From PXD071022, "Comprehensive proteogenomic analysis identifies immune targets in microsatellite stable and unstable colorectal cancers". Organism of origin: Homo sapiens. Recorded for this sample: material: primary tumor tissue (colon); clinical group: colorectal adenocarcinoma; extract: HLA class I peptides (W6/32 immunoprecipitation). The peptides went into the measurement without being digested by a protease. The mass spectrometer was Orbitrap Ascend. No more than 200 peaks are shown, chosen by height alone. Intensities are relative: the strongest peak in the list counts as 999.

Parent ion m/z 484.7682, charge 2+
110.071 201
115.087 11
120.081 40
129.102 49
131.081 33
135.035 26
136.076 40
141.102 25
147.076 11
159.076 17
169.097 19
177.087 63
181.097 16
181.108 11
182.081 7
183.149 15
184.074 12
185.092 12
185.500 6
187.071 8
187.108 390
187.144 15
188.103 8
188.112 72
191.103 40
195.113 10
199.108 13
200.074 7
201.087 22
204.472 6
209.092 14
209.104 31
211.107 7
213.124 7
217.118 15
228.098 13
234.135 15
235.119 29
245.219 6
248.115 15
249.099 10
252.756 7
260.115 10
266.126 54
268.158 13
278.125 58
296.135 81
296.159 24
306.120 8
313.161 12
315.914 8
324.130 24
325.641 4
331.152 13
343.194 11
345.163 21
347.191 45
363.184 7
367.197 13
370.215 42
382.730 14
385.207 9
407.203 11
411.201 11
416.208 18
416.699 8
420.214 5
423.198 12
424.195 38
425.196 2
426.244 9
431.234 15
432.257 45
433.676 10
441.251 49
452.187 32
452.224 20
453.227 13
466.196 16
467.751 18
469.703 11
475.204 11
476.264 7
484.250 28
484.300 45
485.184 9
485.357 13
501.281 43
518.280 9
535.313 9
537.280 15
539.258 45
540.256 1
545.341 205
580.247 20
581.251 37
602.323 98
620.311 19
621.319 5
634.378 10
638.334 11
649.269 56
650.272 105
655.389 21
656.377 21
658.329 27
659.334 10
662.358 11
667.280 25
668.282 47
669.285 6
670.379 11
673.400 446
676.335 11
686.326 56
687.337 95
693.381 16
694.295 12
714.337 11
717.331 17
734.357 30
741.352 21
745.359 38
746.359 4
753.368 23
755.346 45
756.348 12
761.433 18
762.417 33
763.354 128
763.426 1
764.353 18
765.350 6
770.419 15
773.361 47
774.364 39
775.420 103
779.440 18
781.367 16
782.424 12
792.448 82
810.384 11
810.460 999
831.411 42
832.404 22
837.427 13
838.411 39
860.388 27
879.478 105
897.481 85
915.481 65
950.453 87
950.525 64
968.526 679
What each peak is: 177.09 y2, 432.26 y4, 545.34 y5, 673.40 y6, 810.46 y7, 441.25 y8^2+, 159.08 b2, 296.14 b3, 424.20 b4, 537.28 b5, 693.38 b6, 347.19 b6^2+, 792.45 b7, 879.48 b8, 655.39 y6-18, 656.38 y6-17, 278.13 b3-18, 775.42 b7-17, 431.23 b8-18^2+, 131.08 a2, 968.53 prec, 169.10 internal VS-18, 181.11 internal AH-28, 187.11 internal VS, 209.10 internal AH, 266.13 internal HQ, 535.31 internal HQLR, 110.07 H immonium, 188.11 internal VS 13C, 425.20 b4 13C
Ranked matches:
- SAHQLRVSA (prob. 99%)
Mods: none
Elemental formula: C40H69N15O13
Precursor error: +2.0 ppm
Cleavages seen: 8 of 8
From protein: F-box/WD repeat-containing protein 8 (FBXW8, Q8N3Y1)
Residues: 472-480
Organism: Homo sapiens
Precursor neutral mass: 967.522 Da
Residues the ladder does not order: none